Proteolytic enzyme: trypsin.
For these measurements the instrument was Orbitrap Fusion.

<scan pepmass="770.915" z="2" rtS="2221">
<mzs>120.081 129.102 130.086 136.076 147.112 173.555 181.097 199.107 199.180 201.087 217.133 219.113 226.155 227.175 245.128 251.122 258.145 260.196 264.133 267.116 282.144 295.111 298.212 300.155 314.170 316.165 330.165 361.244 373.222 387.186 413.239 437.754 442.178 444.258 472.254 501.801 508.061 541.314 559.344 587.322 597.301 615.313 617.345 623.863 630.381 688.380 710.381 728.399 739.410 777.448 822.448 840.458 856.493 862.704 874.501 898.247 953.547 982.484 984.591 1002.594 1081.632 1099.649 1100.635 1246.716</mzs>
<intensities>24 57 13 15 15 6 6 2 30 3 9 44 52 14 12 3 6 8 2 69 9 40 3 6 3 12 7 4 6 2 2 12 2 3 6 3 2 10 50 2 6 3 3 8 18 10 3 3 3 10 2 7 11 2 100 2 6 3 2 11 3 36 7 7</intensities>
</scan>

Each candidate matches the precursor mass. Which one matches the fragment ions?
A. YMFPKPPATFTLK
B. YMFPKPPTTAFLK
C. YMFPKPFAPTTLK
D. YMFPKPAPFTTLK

The answer is C. Match counts for b and y ions: 13 for A, 12 for B, 16 for C and 13 for D.

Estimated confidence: 99%
Assigned peaks: imm(F) (120.081); y1-H2O+ (129.102); y1-NH3+ (130.086); imm(Y) (136.076); y1+ (147.112); PT-H2O internal (181.097); PT internal (199.107); FP-CO internal (217.133); FA internal (219.113); PK internal (226.155); FP internal (245.128); y2+ (260.196); a2+ (267.116); PTT-H2O internal (282.144); b2+ (295.111); PTT internal (300.155); PFA internal (316.165); y3+ (361.244); FPK internal (373.222); PTTL internal (413.239); y8++ (437.754); b3+ (442.178); KPFA internal (444.258); y9++ (501.801); PKPFA internal (541.314); y5+ (559.344); PFAPTT internal (615.313); y11++ (623.863); y6+ (630.381); y7+ (777.448); y8-H2O+ (856.493); y8+ (874.501); b8+ (982.484); y9-H2O+ (984.591); y9+ (1002.594); y10-H2O+ (1081.632); y10+ (1099.649); y11+ (1246.716)